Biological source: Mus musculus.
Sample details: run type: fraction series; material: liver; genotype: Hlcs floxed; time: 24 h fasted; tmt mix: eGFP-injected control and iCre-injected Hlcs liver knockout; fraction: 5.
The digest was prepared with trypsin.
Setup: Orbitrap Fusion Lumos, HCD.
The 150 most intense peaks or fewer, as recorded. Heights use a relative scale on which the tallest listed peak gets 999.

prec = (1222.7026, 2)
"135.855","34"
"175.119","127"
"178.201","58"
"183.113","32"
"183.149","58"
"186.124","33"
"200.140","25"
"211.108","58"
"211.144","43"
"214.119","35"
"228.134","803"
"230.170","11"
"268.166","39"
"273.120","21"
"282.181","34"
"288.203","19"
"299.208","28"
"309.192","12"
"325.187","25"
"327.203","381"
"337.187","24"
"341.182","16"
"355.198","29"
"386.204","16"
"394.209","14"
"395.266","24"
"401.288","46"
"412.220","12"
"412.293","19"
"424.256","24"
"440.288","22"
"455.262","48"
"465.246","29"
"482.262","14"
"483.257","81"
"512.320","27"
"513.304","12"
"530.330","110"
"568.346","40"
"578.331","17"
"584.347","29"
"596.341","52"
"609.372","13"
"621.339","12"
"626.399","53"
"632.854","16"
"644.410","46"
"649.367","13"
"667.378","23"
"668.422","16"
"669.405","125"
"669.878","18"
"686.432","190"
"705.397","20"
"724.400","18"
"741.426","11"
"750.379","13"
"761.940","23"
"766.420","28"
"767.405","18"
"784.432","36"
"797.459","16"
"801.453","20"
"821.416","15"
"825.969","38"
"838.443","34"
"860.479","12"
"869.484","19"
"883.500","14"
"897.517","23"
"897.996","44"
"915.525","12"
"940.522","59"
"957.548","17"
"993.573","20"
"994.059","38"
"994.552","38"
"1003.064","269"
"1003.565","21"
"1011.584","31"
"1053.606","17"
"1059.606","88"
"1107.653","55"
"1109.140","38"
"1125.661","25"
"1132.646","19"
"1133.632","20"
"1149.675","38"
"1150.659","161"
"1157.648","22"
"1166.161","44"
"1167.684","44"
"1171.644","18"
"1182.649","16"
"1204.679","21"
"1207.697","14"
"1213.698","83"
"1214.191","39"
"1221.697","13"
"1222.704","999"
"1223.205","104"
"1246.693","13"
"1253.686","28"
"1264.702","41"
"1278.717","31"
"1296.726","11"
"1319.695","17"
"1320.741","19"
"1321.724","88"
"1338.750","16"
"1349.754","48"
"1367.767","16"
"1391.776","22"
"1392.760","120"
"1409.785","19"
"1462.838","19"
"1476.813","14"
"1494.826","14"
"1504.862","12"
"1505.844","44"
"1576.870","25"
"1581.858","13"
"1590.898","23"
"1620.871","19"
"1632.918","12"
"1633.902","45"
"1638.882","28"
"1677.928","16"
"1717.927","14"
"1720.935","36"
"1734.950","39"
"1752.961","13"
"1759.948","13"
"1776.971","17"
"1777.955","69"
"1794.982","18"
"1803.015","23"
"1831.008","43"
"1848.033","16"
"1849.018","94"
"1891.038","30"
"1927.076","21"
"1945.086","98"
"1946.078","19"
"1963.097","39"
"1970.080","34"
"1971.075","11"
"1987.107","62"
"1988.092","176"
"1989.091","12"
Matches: {"INVLPLGSGAIAGNPLGVDRELLR": "99%"}
Modified residues: none
Formula: C108H186N32O32
Monoisotopic mass: 2443.3911 Da
Explained intensity: 75%
Bonds covered: 19 of 23
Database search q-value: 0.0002
Protein: Argininosuccinate lyase (Asl, Q91YI0)
Protein positions: 194-217
Protein's organism: Mus musculus
Neutral mass: 2443.391 Da
Order not fixed by the main ion series: P5-L6, G13-N14, P15-L16, G17-V18
Assignments:
175.119: y1
288.203: y2
401.288: y3
530.330: y4
686.432: y5
801.453: y6
957.548: y8
1167.684: y10
1338.750: y12
669.878: y12^2
1409.785: y13
705.397: y13^2
761.940: y14^2
797.459: y15^2
825.969: y16^2
869.484: y17^2
1794.982: y18
897.996: y18^2
1003.064: y20^2
1059.606: y21^2
1109.140: y22^2
1166.161: y23^2
228.134: b2
327.203: b3
440.288: b4
512.320: y4-H2O
513.304: y4-NH3
668.422: y5-H2O
669.405: y5-NH3
784.432: y6-NH3
883.500: y7-NH3
940.522: y8-NH3
1053.606: y9-NH3
1149.675: y10-H2O
1150.659: y10-NH3
1264.702: y11-NH3
1320.741: y12-H2O
1321.724: y12-NH3
1391.776: y13-H2O
1392.760: y13-NH3
1504.862: y14-H2O
1505.844: y14-NH3
1576.870: y15-NH3
1632.918: y16-H2O
1633.902: y16-NH3
1720.935: y17-NH3
860.479: y17-H2O^2
1776.971: y18-H2O
1777.955: y18-NH3
1891.038: y19-NH3
1987.107: y20-H2O
1988.092: y20-NH3
994.059: y20-H2O^2
1157.648: y23-NH3^2
211.108: b2-NH3
309.192: b3-H2O
200.140: a2
299.208: a3
412.293: a4
1213.698: prec-H2O^2
1222.704: prec^2
183.149: internal-LP-CO
186.124: internal-NV-CO
211.144: internal-LP
214.119: internal-NV
268.166: internal-PLG
273.120: internal-GSGA
325.187: internal-NPL
355.198: internal-PLGS
412.220: internal-PLGSG
424.256: internal-NVLP
482.262: internal-PLGVD
483.257: internal-PLGSGA
994.552: y20-H2O^2 M+1
1003.565: y20^2 M+1
1214.191: prec-H2O^2 M+1
1223.205: prec^2 M+1
1989.091: y20-NH3 M+1